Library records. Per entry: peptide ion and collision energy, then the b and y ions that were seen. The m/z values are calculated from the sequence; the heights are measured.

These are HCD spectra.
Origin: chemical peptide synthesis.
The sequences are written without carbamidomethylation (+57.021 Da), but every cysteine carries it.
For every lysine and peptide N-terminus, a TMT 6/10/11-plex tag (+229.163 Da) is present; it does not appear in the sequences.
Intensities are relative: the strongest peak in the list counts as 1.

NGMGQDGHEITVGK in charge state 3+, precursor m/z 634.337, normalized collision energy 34
  578.256; 1.00 b9^2
  633.413; 0.74 y4
  513.735; 0.63 b8^2
  433.297; 0.53 y2
  746.497; 0.37 y5
  532.366; 0.32 y3
  889.404; 0.32 b7
  875.540; 0.21 y6
  376.276; 0.16 y1
  832.382; 0.16 b6
  532.275; 0.05 b3
  589.297; 0.05 b4
  685.322; 0.05 b11^2
  717.355; 0.05 b5

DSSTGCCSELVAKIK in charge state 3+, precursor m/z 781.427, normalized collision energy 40
  376.276; 1.00 y1
  917.655; 0.66 y4
  345.197; 0.65 b1
  489.360; 0.58 y2
  1213.466; 0.57 b9
  677.330; 0.48 b5
  837.361; 0.42 b6
  620.309; 0.39 b4
  1016.723; 0.33 y5
  519.261; 0.31 b3
  846.618; 0.30 y3
  432.229; 0.27 b2
  1326.550; 0.24 b10
  459.331; 0.20 y4^2
  997.392; 0.17 b7
  565.407; 0.16 y6^2
  1084.424; 0.16 b8
  1425.619; 0.16 b11
  927.461; 0.15 b13^2
  508.865; 0.14 y5^2
  1129.807; 0.13 y6
  423.812; 0.11 y3^2
  833.475; 0.11 y10^2
  1496.656; 0.10 b12
  1345.882; 0.07 y8
  673.445; 0.06 y8^2
  984.003; 0.06 b14^2
  861.986; 0.05 y11^2
  912.510; 0.05 y12^2
  1258.850; 0.05 y7
  629.929; 0.04 y7^2
  753.460; 0.04 y9^2
  999.542; 0.04 y14^2
  956.026; 0.03 y13^2
  1505.913; 0.02 y9

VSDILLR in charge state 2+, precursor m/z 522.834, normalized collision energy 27
  531.298; 1.00 b3
  514.371; 0.83 y4
  175.119; 0.63 y1
  757.466; 0.29 b5
  870.550; 0.20 b6
  644.382; 0.15 b4
  329.239; 0.13 b1
  716.430; 0.10 y6
  288.203; 0.03 y2
  401.287; 0.02 y3
  416.271; 0.02 b2